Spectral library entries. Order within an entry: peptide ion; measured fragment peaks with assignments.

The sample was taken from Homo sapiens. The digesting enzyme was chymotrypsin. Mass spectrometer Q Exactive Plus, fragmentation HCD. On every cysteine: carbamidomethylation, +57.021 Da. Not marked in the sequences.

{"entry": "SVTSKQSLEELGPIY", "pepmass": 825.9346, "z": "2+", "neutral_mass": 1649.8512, "mz": [101.071, 102.055, 110.071, 116.070, 120.081, 127.087, 129.102, 136.076, 155.081, 159.112, 166.086, 173.092, 182.081, 183.149, 187.107, 188.071, 201.123, 210.024, 211.144, 216.134, 229.154, 240.170, 243.133, 268.165, 288.155, 295.163, 300.155, 317.181, 353.253, 357.177, 381.250, 392.217, 449.238, 464.288, 545.276, 562.320, 630.331, 631.344, 645.346, 718.369, 754.418, 774.393, 816.907, 828.447, 831.446, 885.450, 903.437, 907.008, 915.472, 955.438, 960.497, 1055.529, 1071.526, 1073.535, 1089.547, 1090.524, 1174.611, 1184.614, 1185.591, 1202.626, 1203.613, 1241.644, 1242.626, 1259.647], "intensity": [7, 6, 7, 7, 19, 14, 46, 24, 58, 31, 6, 12, 13, 100, 22, 7, 6, 7, 59, 6, 17, 42, 6, 48, 9, 17, 6, 6, 14, 9, 6, 68, 49, 6, 13, 11, 7, 13, 7, 7, 6, 6, 8, 6, 11, 10, 9, 6, 6, 8, 14, 6, 6, 10, 19, 8, 7, 13, 8, 27, 12, 14, 11, 46], "ion": ["imm Q", "imm E", "", "", "", "int GP-CO", "", "imm Y", "int GP", "a2", "", "", "y1", "int PI-CO", "b2", "", "int VT", "", "int PI", "int SK", "", "", "int LE", "int LGP", "b3", "y2", "int ELG", "int TSK", "", "b4-H2O", "int LGPI", "y3", "y4", "", "b10²⁺", "y5", "b12²⁺", "b6", "", "b7", "", "", "", "", "b8", "", "", "", "y8-H2O", "", "b9", "", "b10-H2O", "", "b10", "", "", "b11-H2O", "b11-NH3", "b11", "", "b12-H2O", "b12-NH3", "b12"]}
Reliability: 0.99

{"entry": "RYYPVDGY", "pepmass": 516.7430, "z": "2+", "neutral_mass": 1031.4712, "mz": [101.071, 102.055, 110.072, 119.049, 120.081, 123.044, 129.102, 136.076, 143.118, 147.044, 157.134, 165.054, 166.086, 169.060, 169.133, 171.112, 182.081, 185.128, 186.087, 193.097, 197.128, 201.123, 210.025, 212.020, 226.118, 229.155, 239.102, 281.148, 290.113, 290.647, 312.155, 313.187, 315.144, 316.125, 320.170, 336.118, 455.239, 483.234, 484.229, 486.271, 520.294, 532.237, 540.278, 548.791, 550.248, 557.304, 574.329, 575.810, 584.317, 584.817, 589.814, 598.323, 611.336, 619.845, 625.341, 633.845, 634.345, 651.361, 676.863, 679.355, 685.397, 722.397, 794.382, 851.402], "intensity": [12, 6, 8, 5, 16, 7, 22, 81, 10, 5, 4, 54, 9, 5, 6, 5, 100, 5, 6, 12, 6, 6, 9, 9, 6, 9, 29, 5, 18, 7, 6, 4, 8, 5, 6, 6, 15, 54, 9, 6, 4, 5, 6, 10, 5, 14, 4, 7, 14, 14, 4, 8, 7, 9, 5, 10, 12, 33, 5, 27, 7, 5, 36, 21], "ion": ["", "", "", "", "", "", "", "imm Y", "", "", "", "", "", "", "int PV-CO", "", "y1", "", "", "", "int PV", "", "", "", "", "", "y2", "", "", "b4²⁺", "int PVD", "", "", "", "b2", "y3-H2O", "a3", "b3", "", "", "", "y5-H2O", "", "", "y5", "", "", "", "", "", "", "", "", "", "", "", "", "a5", "", "b5", "", "", "b6", "b7"]}
Reliability: 0.99